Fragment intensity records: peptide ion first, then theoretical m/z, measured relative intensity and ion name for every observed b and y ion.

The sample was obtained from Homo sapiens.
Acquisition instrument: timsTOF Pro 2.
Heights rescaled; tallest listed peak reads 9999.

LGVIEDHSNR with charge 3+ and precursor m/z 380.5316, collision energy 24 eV
- 270.181 , 757 b3
- 289.162 , 1086 y2
- 314.644 , 1276 y5^2+
- 376.194 , 1654 y3
- 379.165 , 997 y6^2+
- 435.707 , 5556 y7^2+
- 485.241 , 1439 y8^2+
- 513.253 , 4685 y4
- 513.752 , 7763 y9^2+
- 628.280 , 5566 y5
- 757.322 , 9999 y6
- 870.406 , 2146 y7

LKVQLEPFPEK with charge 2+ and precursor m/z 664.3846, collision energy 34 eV
- 242.186 , 3349 b2
- 276.155 , 1970 y2
- 341.255 , 1232 b3
- 373.208 , 9999 y3
- 469.313 , 4975 b4
- 520.277 , 1626 y4
- 582.397 , 3252 b5
- 617.329 , 6157 y5
- 711.440 , 1428 b6
- 746.372 , 3989 y6
- 808.493 , 1379 b7
- 859.456 , 2561 y7
- 955.561 , 3203 b8
- 987.515 , 4877 y8
- 1052.614 , 1232 b9
- 1086.583 , 5864 y9
- 1181.656 , 1675 b10
- 1214.678 , 591 y10

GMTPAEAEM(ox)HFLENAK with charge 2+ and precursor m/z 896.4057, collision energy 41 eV
- 290.117 , 9999 b3
- 332.193 , 9540 y3
- 458.207 , 7470 b5
- 461.235 , 8964 y4
- 574.320 , 4597 y5
- 587.249 , 7358 b6
- 721.388 , 7699 y6
- 787.329 , 8852 b8
- 858.447 , 4367 y7
- 1005.482 , 2873 y8
- 1134.525 , 6205 y9
- 1205.562 , 5170 y10
- 1218.492 , 2759 b11
- 1334.604 , 2988 y11
- 1460.618 , 4711 b13
- 1502.694 , 6323 y13
- 1574.661 , 3103 b14

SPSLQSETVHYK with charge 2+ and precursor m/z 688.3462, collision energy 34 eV
- 310.176 , 5898 y2
- 385.208 , 7050 b4
- 447.235 , 9999 y3
- 513.267 , 6537 b5
- 647.351 , 2820 y5
- 729.341 , 4614 b7
- 830.389 , 8461 b8
- 863.426 , 9228 y7
- 929.457 , 1538 b9
- 991.484 , 3589 y8
- 1066.516 , 1538 b10
- 1104.568 , 1410 y9
- 1191.600 , 7690 y10

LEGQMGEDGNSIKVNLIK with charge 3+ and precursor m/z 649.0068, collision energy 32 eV
- 243.134 , 1697 b2
- 244.166 , 709 y4^2+
- 260.197 , 1189 y2
- 300.155 , 1518 b3
- 428.214 , 4836 b4
- 457.805 , 1620 y8^2+
- 487.324 , 2912 y4
- 514.827 , 3215 y9^2+
- 543.338 , 1671 y10^2+
- 559.254 , 2126 b5
- 586.392 , 1747 y5
- 600.851 , 2556 y11^2+
- 616.276 , 1721 b6
- 665.372 , 2202 y12^2+
- 693.883 , 9569 y13^2+
- 714.487 , 1924 y6
- 759.403 , 9848 y14^2+
- 786.870 , 1544 b15^2+
- 823.433 , 2710 y15^2+
- 827.571 , 1240 y7
- 843.412 , 987 b16^2+
- 851.943 , 9999 y16^2+
- 860.345 , 987 b8
- 899.954 , 1924 b17^2+
- 914.603 , 1721 y8
- 916.465 , 3064 y17^2+
- 1028.646 , 1747 y9
- 1031.410 , 608 b10
- 1085.668 , 1240 y10
- 1118.442 , 1012 b11
- 1200.695 , 962 y11
- 1329.737 , 1089 y12
- 1386.759 , 278 y13

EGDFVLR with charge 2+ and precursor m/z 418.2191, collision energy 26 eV
- 288.203 , 9999 y2
- 302.098 , 1831 b3
- 387.271 , 5961 y3
- 449.167 , 1385 b4
- 534.340 , 6972 y4
- 548.235 , 1127 b5
- 649.367 , 2230 y5
- 706.388 , 6386 y6

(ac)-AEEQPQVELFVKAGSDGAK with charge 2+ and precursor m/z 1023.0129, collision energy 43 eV
- 372.140 , 9999 b3
- 500.199 , 8373 b4
- 605.289 , 4875 y7
- 733.384 , 5375 y8
- 824.378 , 8622 b7
- 832.452 , 4375 y9
- 979.521 , 3999 y10
- 1092.605 , 5375 y11
- 1221.647 , 4126 y12

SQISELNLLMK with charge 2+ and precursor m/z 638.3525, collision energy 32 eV
- 216.098 , 5732 b2
- 278.153 , 5956 y2
- 329.182 , 6181 b3
- 391.237 , 4157 y3
- 416.214 , 4157 b4
- 504.321 , 9101 y4
- 618.364 , 5844 y5
- 731.448 , 9774 y6
- 860.491 , 6967 y7
- 885.468 , 2810 b8
- 947.523 , 9887 y8
- 998.552 , 2585 b9
- 1060.607 , 9999 y9

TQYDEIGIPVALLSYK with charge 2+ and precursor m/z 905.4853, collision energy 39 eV
- 230.114 , 3462 b2
- 393.177 , 5000 b3
- 508.204 , 3364 b4
- 623.376 , 4423 y5
- 637.246 , 2788 b5
- 694.413 , 5576 y6
- 750.330 , 3750 b6
- 807.352 , 7309 b7
- 890.535 , 3654 y8
- 920.436 , 9999 b8
- 1003.619 , 4135 y9
- 1017.489 , 5385 b9
- 1060.640 , 3269 y10
- 1173.724 , 4614 y11

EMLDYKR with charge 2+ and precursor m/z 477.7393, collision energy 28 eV
- 261.090 , 125 b2
- 303.214 , 861 y2
- 466.277 , 5746 y3
- 489.201 , 686 b4
- 581.304 , 5175 y4
- 694.388 , 9999 y5
- 825.429 , 2481 y6

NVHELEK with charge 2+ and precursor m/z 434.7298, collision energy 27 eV
- 276.155 , 691 y2
- 351.178 , 532 b3
- 389.239 , 1399 y3
- 480.220 , 2854 b4
- 518.282 , 3830 y4
- 593.304 , 2051 b5
- 655.341 , 9999 y5
- 722.347 , 1526 b6
- 754.409 , 1169 y6